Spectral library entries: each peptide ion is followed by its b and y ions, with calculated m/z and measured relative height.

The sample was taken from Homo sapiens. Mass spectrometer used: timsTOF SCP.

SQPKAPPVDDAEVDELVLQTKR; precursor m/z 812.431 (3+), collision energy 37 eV
216.0979 <79> "b2+" | 303.2139 <55> "y2+" | 404.2616 <78> "y3+" |
441.2456 <76> "b4+" | 493.8033 <61> "y8++" | 512.2827 <91> "b5+" |
518.2589 <48> "b10++" | 532.3202 <92> "y4+" | 553.7775 <100> "b11++" |
600.8510 <89> "y10++" | 609.3355 <26> "b6+" | 618.2988 <71> "b12++" |
645.4042 <57> "y5+" | 667.8329 <81> "b13++" | 706.3882 <27> "b7+" |
725.3464 <9> "b14++" | 744.4727 <48> "y6+" | 758.4043 <85> "y13++" |
789.8677 <47> "b15++" | 805.4567 <11> "b8+" | 857.5567 <57> "y7+" |
865.4520 <80> "y15++" | 895.9440 <56> "b17++" | 920.4836 <38> "b9+" |
952.4860 <56> "b18++" | 962.5048 <44> "y17++" | 986.5993 <25> "y8+" |
998.0233 <67> "y18++" | 1101.6262 <43> "y9+" | 1106.5476 <33> "b11+" |
1235.5902 <22> "b12+"

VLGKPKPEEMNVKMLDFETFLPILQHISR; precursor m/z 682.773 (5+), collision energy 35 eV
262.1510 <70> "y2+" | 270.1812 <33> "b3+" | 375.2350 <17> "y3+" |
377.2219 <49> "y6++" | 482.2903 <100> "y8++" | 495.3289 <36> "b5+" |
512.2939 <65> "y4+" | 538.8324 <52> "y9++" | 555.3048 <56> "b10++" |
623.4239 <27> "b6+" | 640.3525 <39> "y5+" | 661.8605 <83> "b12++" |
662.8904 <48> "y11++" | 725.9080 <10> "b13++" | 753.4366 <67> "y6+" |
849.5193 <26> "b8+" | 866.5207 <26> "y7+" | 905.4837 <52> "b16++" |
963.5734 <47> "y8+" | 1322.7137 <7> "b12+"

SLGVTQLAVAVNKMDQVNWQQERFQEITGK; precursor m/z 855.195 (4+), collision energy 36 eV
258.1448 <100> "b3+" | 305.1819 <39> "y3+" | 357.2133 <31> "b4+" |
418.2660 <8> "y4+" | 458.2609 <39> "b5+" | 547.3086 <24> "y5+" |
554.2933 <21> "y9++" | 586.3195 <35> "b6+" | 699.4036 <20> "b7+" |
770.4407 <15> "b8+" | 832.4130 <27> "y13++" | 881.9472 <18> "y14++" |
940.5462 <8> "b10+" | 945.9765 <38> "y15++" | 1003.4899 <35> "y16++" |
1069.0103 <42> "y17++" | 1275.1320 <18> "y21++"

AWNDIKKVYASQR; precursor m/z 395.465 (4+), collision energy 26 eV
258.1237 <100> "b2+" | 303.1775 <38> "y2+" | 362.1928 <59> "y6++" |
372.1666 <19> "b3+" | 390.2096 <82> "y3+" | 426.2403 <41> "y7++" |
461.2467 <78> "y4+" | 490.2878 <62> "y8++" | 604.3433 <34> "y10++" |
624.3100 <81> "y5+" | 723.3784 <59> "y6+" | 851.4734 <53> "y7+" |
979.5684 <88> "y8+"

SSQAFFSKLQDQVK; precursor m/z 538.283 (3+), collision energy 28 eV
303.1299 <64> "b3+" | 473.2718 <63> "y8++" | 489.2668 <81> "y4+" |
546.8060 <58> "y9++" | 617.3253 <80> "y5+" | 620.3038 <71> "b11++" |
620.3402 <73> "y10++" | 655.8588 <100> "y11++" | 719.8881 <51> "y12++" |
730.4094 <66> "y6+" | 858.5043 <71> "y7+" | 996.5149 <39> "b9+" |
1092.6047 <45> "y9+"

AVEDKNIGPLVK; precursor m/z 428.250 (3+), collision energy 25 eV
246.1812 <60> "y2+" | 359.2653 <58> "y3+" | 434.7844 <93> "y8++" |
456.3181 <73> "y4+" | 492.2979 <54> "y9++" | 513.3395 <67> "y5+" |
543.2773 <64> "b5+" | 556.8192 <100> "y10++" | 606.3533 <27> "y11++" |
626.4236 <11> "y6+" | 657.3203 <62> "b6+" | 740.4665 <24> "y7+" |
827.4258 <50> "b8+"

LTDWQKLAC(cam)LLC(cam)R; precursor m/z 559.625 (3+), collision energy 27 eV
335.1496 <49> "y2+" | 448.2337 <51> "y3+" | 517.2859 <62> "y8++" |
561.3177 <100> "y4+" | 644.3038 <57> "b5+" | 674.3549 <74> "y10++" |
721.3484 <64> "y5+" | 731.8683 <61> "y11++" | 772.3988 <27> "b6+" |
782.3922 <83> "y12++" | 792.3855 <63> "y6+" | 905.4695 <10> "y7+"